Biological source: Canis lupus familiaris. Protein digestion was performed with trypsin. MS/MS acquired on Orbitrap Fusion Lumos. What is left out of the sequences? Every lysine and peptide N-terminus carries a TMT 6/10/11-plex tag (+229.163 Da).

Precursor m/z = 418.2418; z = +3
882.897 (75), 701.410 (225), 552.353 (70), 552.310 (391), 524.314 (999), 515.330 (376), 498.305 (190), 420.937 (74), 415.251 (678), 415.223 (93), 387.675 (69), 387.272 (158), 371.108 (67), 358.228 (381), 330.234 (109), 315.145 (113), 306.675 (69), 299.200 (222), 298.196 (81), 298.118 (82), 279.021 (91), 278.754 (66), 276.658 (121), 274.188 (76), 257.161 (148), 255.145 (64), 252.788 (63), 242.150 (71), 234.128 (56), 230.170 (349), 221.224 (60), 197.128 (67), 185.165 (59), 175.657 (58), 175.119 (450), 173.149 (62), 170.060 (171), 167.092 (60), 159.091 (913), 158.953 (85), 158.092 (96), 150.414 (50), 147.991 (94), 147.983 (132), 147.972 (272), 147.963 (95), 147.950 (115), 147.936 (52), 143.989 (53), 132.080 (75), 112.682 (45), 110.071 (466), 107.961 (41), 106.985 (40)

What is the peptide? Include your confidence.
QGHWQIVR
Conf.: 99%
Also possible: -

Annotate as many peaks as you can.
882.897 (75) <?>, 701.410 (225) <y5>, 552.353 (70) <?>, 552.310 (391) <b3>, 524.314 (999) <a3>, 515.330 (376) <y4>, 498.305 (190) <y4-NH3>, 420.937 (74) <?>, 415.251 (678) <b2>, 415.223 (93) <?>, 387.675 (69) <?>, 387.272 (158) <y3>, 371.108 (67) <?>, 358.228 (381) <b1>, 330.234 (109) <a1>, 315.145 (113) <WQ internal>, 306.675 (69) <?>, 299.200 (222) <?>, 298.196 (81) <?>, 298.118 (82) <?>, 279.021 (91) <?>, 278.754 (66) <?>, 276.658 (121) <b3 2+>, 274.188 (76) <y2>, 257.161 (148) <y2-NH3>, 255.145 (64) <?>, 252.788 (63) <?>, 242.150 (71) <QI internal>, 234.128 (56) <?>, 230.170 (349) <intact tag>, 221.224 (60) <?>, 197.128 (67) <?>, 185.165 (59) <?>, 175.657 (58) <?>, 175.119 (450) <y1>, 173.149 (62) <?>, 170.060 (171) <?>, 167.092 (60) <?>, 159.091 (913) <W immonium>, 158.953 (85) <?>, 158.092 (96) <y1-NH3>, 150.414 (50) <?>, 147.991 (94) <?>, 147.983 (132) <?>, 147.972 (272) <?>, 147.963 (95) <?>, 147.950 (115) <?>, 147.936 (52) <?>, 143.989 (53) <?>, 132.080 (75) <?>, 112.682 (45) <?>, 110.071 (466) <H immonium>, 107.961 (41) <?>, 106.985 (40) <?>

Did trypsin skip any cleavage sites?
None present.

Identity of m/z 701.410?
m/z 701.410 is identified as y5, representing the last 5 residues (WQIVR), charge 1+.

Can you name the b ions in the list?
b1, b2 and b3.

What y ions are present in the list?
y1, y2, y3, y4 and y5.